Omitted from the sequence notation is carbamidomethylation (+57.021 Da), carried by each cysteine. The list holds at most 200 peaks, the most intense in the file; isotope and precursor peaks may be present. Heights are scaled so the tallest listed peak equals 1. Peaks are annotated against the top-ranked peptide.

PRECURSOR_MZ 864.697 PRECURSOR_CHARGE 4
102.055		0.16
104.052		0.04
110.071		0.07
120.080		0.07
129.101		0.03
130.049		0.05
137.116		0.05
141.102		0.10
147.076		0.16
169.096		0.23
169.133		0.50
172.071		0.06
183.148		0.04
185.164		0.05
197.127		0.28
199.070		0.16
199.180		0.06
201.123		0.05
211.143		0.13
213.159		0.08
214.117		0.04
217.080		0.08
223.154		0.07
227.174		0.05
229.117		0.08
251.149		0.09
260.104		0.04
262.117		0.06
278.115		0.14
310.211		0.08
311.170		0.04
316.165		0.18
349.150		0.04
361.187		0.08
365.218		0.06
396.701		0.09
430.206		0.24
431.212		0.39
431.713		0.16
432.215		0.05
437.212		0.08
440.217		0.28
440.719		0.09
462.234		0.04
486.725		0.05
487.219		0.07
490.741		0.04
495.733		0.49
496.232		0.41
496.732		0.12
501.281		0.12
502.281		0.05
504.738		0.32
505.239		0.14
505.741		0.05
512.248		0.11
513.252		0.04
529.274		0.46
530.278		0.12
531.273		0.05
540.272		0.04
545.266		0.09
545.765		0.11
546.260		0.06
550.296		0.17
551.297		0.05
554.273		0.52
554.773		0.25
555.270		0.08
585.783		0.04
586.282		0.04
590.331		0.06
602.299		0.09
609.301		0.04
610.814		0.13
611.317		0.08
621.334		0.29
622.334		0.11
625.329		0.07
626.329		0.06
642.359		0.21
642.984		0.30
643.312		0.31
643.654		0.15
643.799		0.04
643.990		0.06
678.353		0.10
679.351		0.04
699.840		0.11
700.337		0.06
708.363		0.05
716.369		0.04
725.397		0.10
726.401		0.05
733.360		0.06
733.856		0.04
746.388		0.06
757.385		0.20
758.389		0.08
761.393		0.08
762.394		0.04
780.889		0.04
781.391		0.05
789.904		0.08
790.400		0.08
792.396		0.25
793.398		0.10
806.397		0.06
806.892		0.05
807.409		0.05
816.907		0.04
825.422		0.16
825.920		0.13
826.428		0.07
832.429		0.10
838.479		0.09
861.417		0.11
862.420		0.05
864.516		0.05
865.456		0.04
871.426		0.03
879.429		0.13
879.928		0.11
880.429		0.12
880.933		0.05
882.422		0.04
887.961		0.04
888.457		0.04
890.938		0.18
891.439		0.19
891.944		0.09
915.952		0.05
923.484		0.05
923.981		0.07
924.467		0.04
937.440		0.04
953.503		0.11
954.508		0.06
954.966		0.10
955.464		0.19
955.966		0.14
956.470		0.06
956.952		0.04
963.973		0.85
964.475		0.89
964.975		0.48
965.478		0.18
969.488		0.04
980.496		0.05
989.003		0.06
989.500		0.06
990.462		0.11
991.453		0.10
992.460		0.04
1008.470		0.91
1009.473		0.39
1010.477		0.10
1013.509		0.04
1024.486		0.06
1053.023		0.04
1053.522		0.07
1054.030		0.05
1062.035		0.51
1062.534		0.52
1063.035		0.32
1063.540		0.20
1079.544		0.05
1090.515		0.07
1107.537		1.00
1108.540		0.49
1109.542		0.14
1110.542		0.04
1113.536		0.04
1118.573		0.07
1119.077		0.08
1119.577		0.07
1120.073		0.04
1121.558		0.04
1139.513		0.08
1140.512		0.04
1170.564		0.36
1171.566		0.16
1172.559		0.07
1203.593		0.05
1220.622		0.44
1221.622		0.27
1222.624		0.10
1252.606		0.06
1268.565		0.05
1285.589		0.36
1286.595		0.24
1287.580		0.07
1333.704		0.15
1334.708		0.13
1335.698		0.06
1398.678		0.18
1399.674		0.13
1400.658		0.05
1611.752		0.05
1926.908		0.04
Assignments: y(1) +Q = 147.076, y(2) +M = 278.115, y(3) +A = 349.150, y(4) +L = 462.234, y(5) +K = 590.331, y(7) +GN = 761.393, y(8) +A = 832.429, y(9) +H = 969.488, y(11) +GS = 1113.536, y(12) +G = 1170.564, y(12)(2+) = 585.783, y(13) +N(+0.98) = 1285.589, y(14) +I = 1398.678, y(14)(2+) = 699.840, y(16)(2+) +NV = 806.397, y(19)(2+) +PAF = 963.973, y(19)(3+) = 642.984, y(20)(2+) +V = 1013.509, y(21)(2+) +P = 1062.035, y(21)(3+) = 708.363, y(22)(2+) +L = 1118.573, b(2) +HI = 251.149, b(4) +AD = 437.212, b(5) +L = 550.296, b(6) +A = 621.334, b(6)(2+) = 311.170, b(7) +G = 678.353, b(8) +N = 792.396, b(8)(2+) = 396.701, b(9) +S = 879.429, b(9)(2+) = 440.217, b(10) +E = 1008.470, b(10)(2+) = 504.738, b(11) +V = 1107.537, b(11)(2+) = 554.273, b(12) +I = 1220.622, b(12)(2+) = 610.814, b(13) +L = 1333.704, y(1)-17 = 130.049, y(2)-18 = 260.104, y(13)-17 = 1268.565, y(19)-18(2+) = 954.966, y(19)-17(2+) = 955.464, y(21)-18(2+) = 1053.023, y(21)-17(2+) = 1053.522, b(9)-18 = 861.417, b(9)-18(2+) = 431.212, b(10)-18 = 990.462, b(10)-18(2+) = 495.733, b(11)-17 = 1090.515, b(11)-18(2+) = 545.266, b(12)-17 = 1203.593, b(12)-17(2+) = 602.299, a(2) = 223.154, a(11) = 1079.544, PA-28 internal = 141.102, PA internal = 169.096, PV-28 internal = 169.133, GN internal = 172.071, LP-28 internal = 183.148, VI-28 internal = 185.164, PV internal = 197.127, SE-18 internal = 199.070, IL-28 internal = 199.180, DL-28 internal = 201.123, LP internal = 211.143, VI internal = 213.159, NV internal = 214.117, SE internal = 217.080, IL internal = 227.174, DL internal = 229.117, FN internal = 262.117, LPV internal = 310.211, PAF internal = 316.165, FNV internal = 361.187, PVPA internal = 365.218, PAFN internal = 430.206, PAFNV internal = 529.274, PVPAFN internal = 626.329, PAFNVI internal = 642.359, immonium E = 102.055, immonium M = 104.052, immonium H = 110.071, immonium F = 120.080, b(9)-18(2+) M+1 = 431.713, b(9)-18(2+) M+2 = 432.215, b(9)(2+) M+1 = 440.719, b(10)-18(2+) M+1 = 496.232, b(10)-18(2+) M+2 = 496.732, b(10)(2+) M+1 = 505.239, b(10)(2+) M+2 = 505.741, PAFNV internal M+1 = 530.278, b(11)-18(2+) M+1 = 545.765, b(5) M+1 = 551.297, b(11)(2+) M+1 = 554.773, b(11)(2+) M+2 = 555.270, y(12)(2+) M+1 = 586.282, b(12)(2+) M+1 = 611.317, b(6) M+1 = 622.334, b(7) M+1 = 679.351, y(14)(2+) M+1 = 700.337, y(7) M+1 = 762.394, b(8) M+1 = 793.398, y(16)(2+) M+1 = 806.892, b(9)-18 M+1 = 862.420, b(9) M+1 = 880.429, y(19)-17(2+) M+1 = 955.966, y(19)-17(2+) M+2 = 956.470, y(19)(2+) M+1 = 964.475, y(19)(2+) M+2 = 964.975, y(19)(2+) M+3 = 965.478, b(10) M+1 = 1009.473, b(10) M+2 = 1010.477, y(21)-17(2+) M+1 = 1054.030, y(21)(2+) M+1 = 1062.534, y(21)(2+) M+2 = 1063.035, y(21)(2+) M+3 = 1063.540, b(11) M+1 = 1108.540, b(11) M+2 = 1109.542, b(11) M+3 = 1110.542, y(22)(2+) M+1 = 1119.077, y(22)(2+) M+2 = 1119.577, y(22)(2+) M+3 = 1120.073, y(12) M+1 = 1171.566, y(12) M+2 = 1172.559, b(12) M+1 = 1221.622, b(12) M+2 = 1222.624, y(13) M+1 = 1286.595, b(13) M+1 = 1334.708, y(14) M+1 = 1399.674
Peptide candidates:
1) HIADLAGNSEVILPVPAFNVIN(+0.98)GGSHAGNKLAMQ 99%
Modified residues: deamidation on N22
Chemical formula: C152H243N43O47S
Calculated monoisotopic mass: 3454.7667 Da
From protein: Alpha-enolase (ENO1, P06733)

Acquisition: Source species: Homo sapiens. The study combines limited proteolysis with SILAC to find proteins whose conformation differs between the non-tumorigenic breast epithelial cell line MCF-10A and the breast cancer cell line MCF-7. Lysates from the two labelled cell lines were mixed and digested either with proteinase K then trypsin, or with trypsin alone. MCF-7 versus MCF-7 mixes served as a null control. Conditions of this sample: material: cell lysate; method: SILAC, Q Exactive; silac pair: MCF-10A vs MCF-7. Fragmentation was carried out by HCD.